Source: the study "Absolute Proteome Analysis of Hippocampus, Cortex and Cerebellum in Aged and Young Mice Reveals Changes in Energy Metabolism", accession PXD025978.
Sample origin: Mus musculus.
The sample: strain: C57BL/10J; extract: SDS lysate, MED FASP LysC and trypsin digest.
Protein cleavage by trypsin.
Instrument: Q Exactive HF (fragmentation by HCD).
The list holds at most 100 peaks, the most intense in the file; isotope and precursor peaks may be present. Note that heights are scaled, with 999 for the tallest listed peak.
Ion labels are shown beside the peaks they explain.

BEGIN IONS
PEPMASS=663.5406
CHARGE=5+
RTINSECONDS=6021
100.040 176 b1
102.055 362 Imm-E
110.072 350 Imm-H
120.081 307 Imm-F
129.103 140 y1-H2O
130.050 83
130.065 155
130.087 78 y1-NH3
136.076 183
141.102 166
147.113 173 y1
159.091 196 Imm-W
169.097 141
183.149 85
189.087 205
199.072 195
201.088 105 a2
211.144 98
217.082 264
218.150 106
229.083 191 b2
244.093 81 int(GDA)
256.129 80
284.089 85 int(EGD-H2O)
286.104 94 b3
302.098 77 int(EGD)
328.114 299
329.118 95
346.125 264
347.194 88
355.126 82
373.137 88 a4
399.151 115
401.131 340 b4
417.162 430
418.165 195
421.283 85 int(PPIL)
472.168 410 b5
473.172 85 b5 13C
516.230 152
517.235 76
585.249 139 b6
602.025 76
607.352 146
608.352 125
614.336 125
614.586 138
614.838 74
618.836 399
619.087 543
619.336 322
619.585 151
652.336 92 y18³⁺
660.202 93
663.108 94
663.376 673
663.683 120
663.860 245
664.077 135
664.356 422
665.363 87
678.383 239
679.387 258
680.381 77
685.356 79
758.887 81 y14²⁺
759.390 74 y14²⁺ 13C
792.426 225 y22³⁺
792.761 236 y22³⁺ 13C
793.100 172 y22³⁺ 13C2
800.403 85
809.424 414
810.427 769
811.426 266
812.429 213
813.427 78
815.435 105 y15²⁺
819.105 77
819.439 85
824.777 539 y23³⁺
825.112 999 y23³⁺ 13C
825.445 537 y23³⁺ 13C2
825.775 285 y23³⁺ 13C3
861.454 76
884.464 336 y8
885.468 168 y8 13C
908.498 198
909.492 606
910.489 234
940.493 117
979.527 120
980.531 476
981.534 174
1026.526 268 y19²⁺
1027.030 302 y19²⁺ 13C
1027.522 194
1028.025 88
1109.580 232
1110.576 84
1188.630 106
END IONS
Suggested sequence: [Acetyl]-GEGDAIWAPPILPHSTLGTLSHHPELHFGGK, very high
Molecular formula: C152H225N41O43 | Calculated monoisotopic mass: 3312.6680 Da | Mass error: -0.4 ppm | Explained intensity: 38% | Cleavages seen: 14 of 30 | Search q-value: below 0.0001 | Source protein: Poly(rC)-binding protein 3 (Pcbp3, P57722) | Location: 2-32 | Residues whose order the peaks leave open: W7-A8, P10-L12, H14-T16, G18-H23, P24-G30
Likely also present: DTEAVMAFLEAK, charge 2, m/z 662.83; its peaks: 217.082: b2, 218.150: y2, 346.125: b3, 347.194: y3, 417.162: b4, 516.230: b5, 678.383: y6, 809.424: y7, 908.498: y8, 979.527: y9